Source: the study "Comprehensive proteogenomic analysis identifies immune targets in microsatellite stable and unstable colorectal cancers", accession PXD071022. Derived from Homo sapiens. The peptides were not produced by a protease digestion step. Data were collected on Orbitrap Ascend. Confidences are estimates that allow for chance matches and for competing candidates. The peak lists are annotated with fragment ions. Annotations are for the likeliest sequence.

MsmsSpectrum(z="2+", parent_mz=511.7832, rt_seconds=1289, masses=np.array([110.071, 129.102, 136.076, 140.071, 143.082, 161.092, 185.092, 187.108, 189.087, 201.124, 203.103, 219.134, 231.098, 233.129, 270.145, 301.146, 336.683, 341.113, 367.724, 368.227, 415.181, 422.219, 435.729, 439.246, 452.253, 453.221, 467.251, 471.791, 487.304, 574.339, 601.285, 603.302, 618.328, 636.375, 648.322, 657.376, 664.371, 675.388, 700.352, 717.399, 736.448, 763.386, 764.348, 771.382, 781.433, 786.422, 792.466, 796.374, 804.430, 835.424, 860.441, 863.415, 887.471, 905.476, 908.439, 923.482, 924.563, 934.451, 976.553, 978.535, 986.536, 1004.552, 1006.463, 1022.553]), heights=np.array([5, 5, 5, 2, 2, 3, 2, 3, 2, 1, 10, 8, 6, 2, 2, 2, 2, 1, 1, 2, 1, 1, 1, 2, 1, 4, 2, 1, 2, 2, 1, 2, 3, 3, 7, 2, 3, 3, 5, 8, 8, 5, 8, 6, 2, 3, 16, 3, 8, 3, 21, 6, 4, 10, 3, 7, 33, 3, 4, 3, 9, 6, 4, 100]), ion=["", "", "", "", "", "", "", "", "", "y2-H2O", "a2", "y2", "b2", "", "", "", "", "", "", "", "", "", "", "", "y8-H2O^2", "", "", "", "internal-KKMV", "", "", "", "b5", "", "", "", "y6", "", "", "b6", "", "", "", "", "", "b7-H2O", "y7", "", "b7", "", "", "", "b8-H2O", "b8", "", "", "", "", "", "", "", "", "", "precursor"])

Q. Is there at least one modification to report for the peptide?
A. The answer is no.

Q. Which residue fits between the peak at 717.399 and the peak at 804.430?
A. The spacing comes out at 87.031. That corresponds to serine (S), residue mass 87.032.

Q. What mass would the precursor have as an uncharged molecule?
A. Mass (neutral) 1021.552 Da, computed as (m/z − 1.00728) × 2.

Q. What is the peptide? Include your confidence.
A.
#1 TEKKMVSTV [99%]

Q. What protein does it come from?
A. Versican core protein (VCAN, P13611), residues 531 to 539.

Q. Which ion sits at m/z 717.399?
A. Ion b6 is the peak at m/z 717.399: the first 6 residues (TEKKMV), charge 1+.